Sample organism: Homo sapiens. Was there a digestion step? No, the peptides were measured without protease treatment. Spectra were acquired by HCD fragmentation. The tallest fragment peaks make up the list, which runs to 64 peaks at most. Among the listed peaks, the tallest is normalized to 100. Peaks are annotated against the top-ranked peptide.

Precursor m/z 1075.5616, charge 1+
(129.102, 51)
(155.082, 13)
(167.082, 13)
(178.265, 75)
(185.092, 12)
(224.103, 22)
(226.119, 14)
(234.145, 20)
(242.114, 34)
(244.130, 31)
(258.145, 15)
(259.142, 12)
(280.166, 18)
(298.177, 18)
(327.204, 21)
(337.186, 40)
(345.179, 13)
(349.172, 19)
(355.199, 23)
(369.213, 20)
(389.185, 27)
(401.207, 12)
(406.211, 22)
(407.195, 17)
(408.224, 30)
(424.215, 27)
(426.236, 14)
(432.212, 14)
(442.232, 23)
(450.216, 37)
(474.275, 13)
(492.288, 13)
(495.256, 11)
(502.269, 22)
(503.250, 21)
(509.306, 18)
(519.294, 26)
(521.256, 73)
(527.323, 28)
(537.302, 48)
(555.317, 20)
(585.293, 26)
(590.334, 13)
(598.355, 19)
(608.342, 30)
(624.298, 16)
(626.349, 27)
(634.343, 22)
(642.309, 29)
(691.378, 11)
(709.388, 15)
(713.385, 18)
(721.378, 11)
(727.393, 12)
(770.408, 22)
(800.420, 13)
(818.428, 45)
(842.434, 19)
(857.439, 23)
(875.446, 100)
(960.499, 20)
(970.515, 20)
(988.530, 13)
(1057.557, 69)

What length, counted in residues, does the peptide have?
11 residues long.

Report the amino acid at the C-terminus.
Serine, symbol S.

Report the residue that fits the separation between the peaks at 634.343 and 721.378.
Gap 87.035: serine (S), residue mass 87.032.

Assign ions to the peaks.
234.15 = y2; 349.17 = y3; 450.22 = y4; 521.26 = y5; 634.34 = y6; 721.38 = y7; 818.43 = y8; 875.45 = y9; 988.53 = y10; 258.15 = b3; 355.20 = b4; 442.23 = b5; 555.32 = b6; 626.35 = b7; 727.39 = b8; 842.43 = b9; 970.52 = b10; 432.21 = y4-H2O; 503.25 = y5-H2O; 800.42 = y8-H2O; 857.44 = y9-H2O; 424.22 = b5-H2O; 537.30 = b6-H2O; 608.34 = b7-H2O; 709.39 = b8-H2O; 327.20 = a4; 527.32 = a6; 598.36 = a7; 1057.56 = precursor-H2O; 155.08 = int. GP; 167.08 = int. PS-H2O; 185.09 = int. PS; 224.10 = int. GPS-H2O; 242.11 = int. GPS; 244.13 = int. DK; 280.17 = int. PSL-H2O; 298.18 = int. PSL; 345.18 = int. TDK; 369.21 = int. PSLA; 401.21 = int. LATD; 585.29 = int. PSLATD

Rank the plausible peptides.
SLGPSLATDKS
Estimated confidence: 0.99

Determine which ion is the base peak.
m/z 875.446 is labelled y9, which refers to the last 9 residues (GPSLATDKS), charge 1+.